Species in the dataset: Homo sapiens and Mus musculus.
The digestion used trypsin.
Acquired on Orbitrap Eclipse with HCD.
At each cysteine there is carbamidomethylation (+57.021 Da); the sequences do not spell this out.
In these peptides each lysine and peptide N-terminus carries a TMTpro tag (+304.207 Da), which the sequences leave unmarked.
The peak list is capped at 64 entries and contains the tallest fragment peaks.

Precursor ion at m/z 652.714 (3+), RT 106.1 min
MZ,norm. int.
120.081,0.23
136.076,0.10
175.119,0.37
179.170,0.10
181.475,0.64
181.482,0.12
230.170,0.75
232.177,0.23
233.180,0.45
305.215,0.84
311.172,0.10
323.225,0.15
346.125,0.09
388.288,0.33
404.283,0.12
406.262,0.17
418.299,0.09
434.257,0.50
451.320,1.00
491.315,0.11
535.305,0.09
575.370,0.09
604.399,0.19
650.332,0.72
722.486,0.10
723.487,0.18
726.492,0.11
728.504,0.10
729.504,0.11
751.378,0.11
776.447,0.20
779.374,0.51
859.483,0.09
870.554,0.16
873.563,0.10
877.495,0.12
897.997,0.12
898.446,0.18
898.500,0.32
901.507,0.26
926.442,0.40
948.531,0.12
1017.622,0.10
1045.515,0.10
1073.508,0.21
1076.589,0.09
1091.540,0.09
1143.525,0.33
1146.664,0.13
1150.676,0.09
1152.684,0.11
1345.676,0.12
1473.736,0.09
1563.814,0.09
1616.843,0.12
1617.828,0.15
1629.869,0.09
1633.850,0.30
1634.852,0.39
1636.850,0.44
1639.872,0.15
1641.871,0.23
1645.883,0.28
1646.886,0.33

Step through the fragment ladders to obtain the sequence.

Neutral precursor mass: 1955.120 Da, from m/z 652.714 at charge 3+.

b ions read from the N-terminal end; the starting point is a proton (1.007):
b1 434.257: +433.250 = E with the terminal +304.21
b2 535.305: +101.048 = T
b3 650.332: +115.027 = D
b4 779.374: +129.042 = E
b5 926.442: +147.068 = F
b6 1073.508: +147.066 = F
Delta (MH+ - H2O - last b): 864.61 = perhaps K(+304.21) + K(+304.21)

Together the steps give ETDEFF{864.61}, with each open stretch written as its mass.

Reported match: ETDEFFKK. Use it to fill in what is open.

K[TMTpro]K[TMTpro] weighs 864.604, for the gap of 864.61.
The peptide's calculated mass is 1955.119 Da.

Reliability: high
What each peak is: 120.081 is F immonium, 305.215 is tag ion, 346.125 is int(TDE), 406.262 is a1, 434.257 is b1, 451.320 is y1, 535.305 is b2, 650.332 is b3, 751.378 is a4, 779.374 is b4, 898.446 is a5, 926.442 is b5, 1045.515 is a6, 1073.508 is b6